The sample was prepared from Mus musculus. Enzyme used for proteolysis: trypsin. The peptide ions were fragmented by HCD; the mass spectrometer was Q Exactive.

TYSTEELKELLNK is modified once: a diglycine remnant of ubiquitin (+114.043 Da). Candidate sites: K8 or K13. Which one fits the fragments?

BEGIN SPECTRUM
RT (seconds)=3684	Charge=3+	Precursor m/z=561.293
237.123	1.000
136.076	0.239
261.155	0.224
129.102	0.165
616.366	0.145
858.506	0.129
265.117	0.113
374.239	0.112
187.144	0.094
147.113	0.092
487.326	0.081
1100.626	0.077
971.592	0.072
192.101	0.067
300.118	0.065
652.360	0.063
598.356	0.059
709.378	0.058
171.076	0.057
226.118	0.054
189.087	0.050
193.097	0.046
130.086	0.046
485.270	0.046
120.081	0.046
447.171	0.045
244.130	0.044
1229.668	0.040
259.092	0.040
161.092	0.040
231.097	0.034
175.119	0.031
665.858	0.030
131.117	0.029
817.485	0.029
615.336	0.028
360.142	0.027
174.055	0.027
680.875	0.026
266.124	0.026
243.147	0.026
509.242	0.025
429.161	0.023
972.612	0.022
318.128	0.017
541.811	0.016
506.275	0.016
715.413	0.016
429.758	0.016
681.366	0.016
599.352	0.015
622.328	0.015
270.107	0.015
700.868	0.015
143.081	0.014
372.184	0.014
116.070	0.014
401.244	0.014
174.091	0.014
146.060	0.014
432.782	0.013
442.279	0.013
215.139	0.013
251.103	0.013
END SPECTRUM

The fragment evidence, y1 at 147.113, y3 at 374.239 and y5 at 616.366, agrees with K8 but not with K13. Position of the modification: K8. Written out: TYSTEELK[GG]ELLNK.

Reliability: 0.99
Peaks accounted for:
  129.10 y1-18
  130.09 y1-17
  136.08 Imm-Y
  147.11 y1
  161.09 internal ST-28
  171.08 internal ST-18
  189.09 internal ST
  231.10 internal TE
  237.12 a2
  243.15 y2-18
  244.13 y2-17
  251.10 internal YS
  259.09 internal EE
  261.16 y2
  265.12 b2
  300.12 internal STE-18
  318.13 internal STE
  360.14 internal TEE
  372.18 internal K[GG]E
  374.24 y3
  429.76 y6^2
  447.17 internal STEE
  485.27 internal ELK[GG]
  487.33 y4
  541.81 y8-18^2
  598.36 y5-18
  615.34 y9^2
  616.37 y5
  665.86 y10^2
  700.87 y11-17^2
  709.38 y11^2
  858.51 y6
  971.59 y7
  1100.63 y8
  1229.67 y9